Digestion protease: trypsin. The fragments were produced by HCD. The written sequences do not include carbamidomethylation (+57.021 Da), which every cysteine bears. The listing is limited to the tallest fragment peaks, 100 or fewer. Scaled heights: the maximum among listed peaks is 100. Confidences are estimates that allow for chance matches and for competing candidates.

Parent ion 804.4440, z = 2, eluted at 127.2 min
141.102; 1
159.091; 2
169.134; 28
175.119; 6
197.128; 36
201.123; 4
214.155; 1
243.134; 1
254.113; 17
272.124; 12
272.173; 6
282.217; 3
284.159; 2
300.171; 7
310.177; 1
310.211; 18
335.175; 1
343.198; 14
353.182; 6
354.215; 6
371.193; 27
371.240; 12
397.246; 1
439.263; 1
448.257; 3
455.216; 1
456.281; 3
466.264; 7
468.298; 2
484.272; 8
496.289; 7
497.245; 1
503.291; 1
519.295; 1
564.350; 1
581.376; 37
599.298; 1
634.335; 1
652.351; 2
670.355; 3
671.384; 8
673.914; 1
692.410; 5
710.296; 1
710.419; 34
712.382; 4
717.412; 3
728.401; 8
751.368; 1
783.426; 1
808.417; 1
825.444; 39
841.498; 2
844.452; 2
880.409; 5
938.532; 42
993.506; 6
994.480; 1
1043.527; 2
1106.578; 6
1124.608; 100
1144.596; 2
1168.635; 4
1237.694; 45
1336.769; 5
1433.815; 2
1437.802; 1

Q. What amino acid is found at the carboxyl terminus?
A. Residue: arginine (R).

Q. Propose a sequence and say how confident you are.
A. SSPVIWIDEPLPVR, almost certain, 99%

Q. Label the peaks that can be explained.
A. 175.12 (y(1)), 371.24 (y(3)), 581.38 (y(5)), 710.42 (y(6)), 825.44 (y(7)), 938.53 (y(8)), 1124.61 (y(9)), 1237.69 (y(10)), 1336.77 (y(11)), 1433.82 (y(12)), 717.41 (y(12)(2+)), 272.12 (b(3)), 371.19 (b(4)), 484.27 (b(5)), 670.36 (b(6)), 354.22 (y(3)-NH3), 564.35 (y(5)-NH3), 692.41 (y(6)-H2O), 808.42 (y(7)-NH3), 254.11 (b(3)-H2O), 353.18 (b(4)-H2O), 466.26 (b(5)-H2O), 652.35 (b(6)-H2O), 343.20 (a(4)), 456.28 (a(5)), 169.13 (PV-CO internal), 197.13 (PV internal), 284.16 (SPV internal), 300.17 (IW internal), 310.21 (PVI internal), 397.25 (SPVI internal), 455.22 (IDEP internal), 496.29 (PVIW internal), 159.09 (imm W)
Probably mixed in: HLEEIEEILYTSDLGPATVQR/3 at m/z 805.08, with 503.29 (y(4)), 671.38 (y(6)), 728.40 (y(7)), 880.41 (b(7)), 1106.58 (b(9)), 1144.60 (y(11))